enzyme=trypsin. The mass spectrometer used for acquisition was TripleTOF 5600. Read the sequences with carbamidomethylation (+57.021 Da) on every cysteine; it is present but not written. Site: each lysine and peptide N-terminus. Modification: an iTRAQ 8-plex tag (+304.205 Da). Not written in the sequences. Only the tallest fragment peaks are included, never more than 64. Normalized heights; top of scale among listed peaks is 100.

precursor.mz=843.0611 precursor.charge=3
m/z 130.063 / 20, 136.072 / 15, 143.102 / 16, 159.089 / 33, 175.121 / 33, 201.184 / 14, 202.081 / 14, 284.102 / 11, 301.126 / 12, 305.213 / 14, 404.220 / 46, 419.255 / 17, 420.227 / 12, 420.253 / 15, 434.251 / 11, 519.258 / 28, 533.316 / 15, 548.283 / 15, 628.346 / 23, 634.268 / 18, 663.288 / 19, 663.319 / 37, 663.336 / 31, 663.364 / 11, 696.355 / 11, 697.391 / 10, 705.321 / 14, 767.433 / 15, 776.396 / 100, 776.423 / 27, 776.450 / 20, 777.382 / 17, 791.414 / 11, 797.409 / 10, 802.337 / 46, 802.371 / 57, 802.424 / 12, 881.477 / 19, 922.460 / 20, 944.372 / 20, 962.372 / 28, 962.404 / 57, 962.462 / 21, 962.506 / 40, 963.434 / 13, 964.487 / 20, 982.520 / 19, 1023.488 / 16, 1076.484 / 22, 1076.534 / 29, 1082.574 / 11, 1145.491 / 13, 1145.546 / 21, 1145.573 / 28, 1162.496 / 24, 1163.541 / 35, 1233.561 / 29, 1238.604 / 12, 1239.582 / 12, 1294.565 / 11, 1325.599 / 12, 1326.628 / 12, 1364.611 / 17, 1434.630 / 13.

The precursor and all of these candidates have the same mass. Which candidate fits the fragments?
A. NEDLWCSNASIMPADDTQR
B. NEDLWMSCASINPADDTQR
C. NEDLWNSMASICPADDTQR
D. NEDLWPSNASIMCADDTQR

C
b and y ion matches: 10 for A, 11 for B, 16 for C and 9 for D.

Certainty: 0.99
Peak identities:
- b4, 776.396
- y7, 802.371
- y8, 962.404
- y3, 404.220
- b5, 962.506
- b3, 663.319
- b7, 1163.541
- immonium W, 159.089
- y1, 175.121
- b6, 1076.534
- y11, 1233.561
- y4, 519.258
- y10, 1162.496
- b7-H2O, 1145.546
- y8-H2O, 944.372
- y5, 634.268
- y12, 1364.611
- b1, 419.255
- tag ion, 305.213
- int. NS, 202.081
- y6, 705.321
- y10-NH3, 1145.491